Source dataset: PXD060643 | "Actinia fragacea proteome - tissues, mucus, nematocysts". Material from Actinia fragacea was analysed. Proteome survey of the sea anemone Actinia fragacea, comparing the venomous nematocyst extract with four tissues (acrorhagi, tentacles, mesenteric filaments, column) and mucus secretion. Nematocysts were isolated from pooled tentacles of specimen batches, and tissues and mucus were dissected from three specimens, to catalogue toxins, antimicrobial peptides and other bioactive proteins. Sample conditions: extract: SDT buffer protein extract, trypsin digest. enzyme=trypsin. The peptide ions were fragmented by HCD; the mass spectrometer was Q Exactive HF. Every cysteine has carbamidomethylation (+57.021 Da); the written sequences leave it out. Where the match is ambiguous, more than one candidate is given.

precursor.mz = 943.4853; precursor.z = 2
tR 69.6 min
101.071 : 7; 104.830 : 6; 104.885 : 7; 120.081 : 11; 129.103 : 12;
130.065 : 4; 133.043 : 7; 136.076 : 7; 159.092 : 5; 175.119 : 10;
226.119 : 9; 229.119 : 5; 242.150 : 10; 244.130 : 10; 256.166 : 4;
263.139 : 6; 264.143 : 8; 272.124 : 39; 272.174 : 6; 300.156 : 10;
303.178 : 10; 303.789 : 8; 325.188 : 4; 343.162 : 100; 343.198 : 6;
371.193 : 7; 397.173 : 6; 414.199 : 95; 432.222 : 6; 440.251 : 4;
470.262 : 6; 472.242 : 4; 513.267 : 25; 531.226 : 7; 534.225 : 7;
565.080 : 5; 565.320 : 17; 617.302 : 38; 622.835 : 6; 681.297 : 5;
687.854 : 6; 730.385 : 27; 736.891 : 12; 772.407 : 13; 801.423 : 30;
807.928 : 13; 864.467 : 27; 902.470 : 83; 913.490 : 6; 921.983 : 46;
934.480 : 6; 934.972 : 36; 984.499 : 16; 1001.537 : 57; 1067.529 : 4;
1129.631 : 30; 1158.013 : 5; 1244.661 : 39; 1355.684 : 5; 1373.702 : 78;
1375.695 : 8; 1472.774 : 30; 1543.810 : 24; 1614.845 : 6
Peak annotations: 175.119 y1+ +R | 303.178 y3+ +AG | 432.222 y4+ +E | 617.302 y6+ +GQ | 730.385 y7+ +L | 801.423 y8+ +A | 902.470 y9+ +T | 1001.537 y10+ +V | 1129.631 y11+ +K | 565.320 y11++ | 1244.661 y12+ +D | 622.835 y12++ | 1373.702 y13+ +E | 1472.774 y14+ +V | 736.891 y14++ | 1543.810 y15+ +A | 772.407 y15++ | 1614.845 y16+ +A | 807.928 y16++ | 864.467 y17++ +L | 272.124 b2+ +(+43.01)-DL | 343.162 b3+ +A | 414.199 b4+ +A | 513.267 b5+ +V | 984.499 b9+ | 1355.684 y13-H2O+ | 1067.529 b10-H2O+ | 244.130 a2+ | 934.480 parent-H2O++ | 934.972 parent-NH3++ | 229.119 VE internal | 242.150 AAV internal | 256.166 LAA internal | 300.156 AVE internal | 343.198 DKV internal | 371.193 AAVE internal | 472.242 VEDK internal | 101.071 Imm-Q
Candidate peptides:
* (+43.01)-DLAAVEDKVTALGQEAGR: 0.85
Elemental formula: C78H132N24O30
Bonds covered: 15 of 17
Protein match: Spectrin alpha chain, non-erythrocytic 1-like (LOC116308157, A0A6P8J9G7)
Precursor neutral mass: 1884.956 Da